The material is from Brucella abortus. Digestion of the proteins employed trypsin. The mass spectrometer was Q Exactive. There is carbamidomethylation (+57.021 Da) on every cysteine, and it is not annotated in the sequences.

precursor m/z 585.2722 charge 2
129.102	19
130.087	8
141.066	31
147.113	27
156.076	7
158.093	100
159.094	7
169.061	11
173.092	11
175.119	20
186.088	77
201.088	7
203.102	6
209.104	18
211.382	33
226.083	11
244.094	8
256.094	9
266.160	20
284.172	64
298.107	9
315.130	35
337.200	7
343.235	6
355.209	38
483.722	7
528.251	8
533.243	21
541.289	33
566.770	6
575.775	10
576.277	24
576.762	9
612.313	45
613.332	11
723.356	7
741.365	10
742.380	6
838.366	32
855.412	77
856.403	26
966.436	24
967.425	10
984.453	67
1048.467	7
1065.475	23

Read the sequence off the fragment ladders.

Precursor: m/z 585.2722; charge: 2+; neutral mass: 1168.530 Da.

Series: y; read from: C-terminus; start: water plus a proton (19.018):
y1 147.113: +128.095 = K
y2 284.172: +137.059 = H
y3 355.209: +71.037 = A
y4 541.289: +186.080 = W
y6 741.365: +200.076 = a gap (could be A + E, in either order)
y7 855.412: +114.047 = N
y8 984.453: +129.041 = E
Whole peptide (MH+) minus the last y ion: 185.08 = a gap (could be A + N, or G + Q, in either order)

b-ion series, N-terminus onward, starting at 1.007 (a proton):
b2 186.088: +185.081 = a gap (could be A + N, or G + Q, in either order)
b3 315.130: +129.042 = E

That gives <gap 185.081>EN<gap 200.076>WAHK; these steps do not settle the rest.

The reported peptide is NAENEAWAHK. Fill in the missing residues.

185.081 = NA (calculated 185.080)
200.076 = EA (calculated 200.080)
The whole peptide comes to 1168.526 Da, against 1168.530 measured.

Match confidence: near certain
Explained peaks:
m/z 129.10: y1-H2O
m/z 130.09: y1-NH3
m/z 147.11: y1
m/z 158.09: a2
m/z 159.09: Imm-W
m/z 169.06: b2-NH3
m/z 173.09: internal AE-CO
m/z 186.09: b2
m/z 201.09: internal AE
m/z 209.10: internal AH
m/z 226.08: internal EN-H2O
m/z 244.09: internal EN
m/z 266.16: y2-H2O
m/z 284.17: y2
m/z 298.11: b3-NH3
m/z 315.13: b3
m/z 337.20: y3-H2O
m/z 355.21: y3
m/z 483.72: y8-H2O^2+
m/z 528.25: y9^2+
m/z 541.29: y4
m/z 576.76: prec-NH3^2+
m/z 723.36: y6-H2O
m/z 741.37: y6
m/z 855.41: y7
m/z 966.44: y8-H2O
m/z 967.43: y8-NH3
m/z 984.45: y8